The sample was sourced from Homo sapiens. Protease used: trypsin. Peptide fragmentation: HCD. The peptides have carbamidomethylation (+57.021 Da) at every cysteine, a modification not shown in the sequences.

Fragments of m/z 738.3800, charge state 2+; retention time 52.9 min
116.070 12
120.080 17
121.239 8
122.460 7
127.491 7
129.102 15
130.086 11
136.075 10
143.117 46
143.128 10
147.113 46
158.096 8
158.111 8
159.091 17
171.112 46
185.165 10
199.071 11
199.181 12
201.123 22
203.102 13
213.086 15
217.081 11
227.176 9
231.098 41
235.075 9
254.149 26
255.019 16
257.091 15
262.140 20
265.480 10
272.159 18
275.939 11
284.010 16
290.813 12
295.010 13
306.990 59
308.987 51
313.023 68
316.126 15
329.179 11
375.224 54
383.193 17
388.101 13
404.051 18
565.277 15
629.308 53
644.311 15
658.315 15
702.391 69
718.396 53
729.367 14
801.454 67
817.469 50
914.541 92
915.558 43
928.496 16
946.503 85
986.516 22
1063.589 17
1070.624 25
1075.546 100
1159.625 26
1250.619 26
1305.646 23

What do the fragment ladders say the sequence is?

The neutral mass calculated from the precursor m/z 738.3800 and charge 2+ is 1474.745 Da.

y series | from C-terminus | start H2O + H+ (19.018):
y1 147.113: +128.095 = K
y2 262.140: +115.027 = D
y3 375.224: +113.084 = L/I
y? 718.396: +343.172 = an unassigned stretch
y? 817.469: +99.073 = V
y? 946.503: +129.034 = E
y? 1075.546: +129.043 = perhaps E
y? 1305.646: +230.100 = a gap, perhaps E + T, or M + V
Step from the final y ion to the whole peptide (MH+): 170.11 = a gap, perhaps A + V, or G + L/I

b series, N-terminal end first, starting from the mass of a proton (1.007):
b2 171.112: +170.105 = a gap, perhaps A + V, or G + L/I
b3 272.159: +101.047 = T

Joining the ladders at b 272.159 and y 1075.546: 129.06 = E

Together the steps give [170.105 Da]TE[129.043 Da]EV[343.172 Da]LDK, with each open stretch written as its mass. Leu and Ile weigh the same, so both are written L.

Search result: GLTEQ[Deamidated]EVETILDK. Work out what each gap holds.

The gap of 170.105 is GL, calculated 170.106.
The gap of 129.043 is Q[Deamidated], calculated 129.043.
The gap of 343.172 is ETI, calculated 343.174.
The peptide's calculated mass is 1474.740 Da.

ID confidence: 85%
Fragment annotation: y1 +K (147.113), y2 +D (262.140), y3 +L (375.224), y6 +ETI (718.396), y7 +V (817.469), y8 +E (946.503), y9 +Q[Deamidated] (1075.546), y11 +TE (1305.646), b2 +GL (171.112), b3 +T (272.159), y1-H2O (129.102), y1-NH3 (130.086), y8-H2O (928.496), y11-H2O++ (644.311), b3-H2O (254.149), b4-H2O (383.193), a2 (143.117), p-H2O++ (729.367)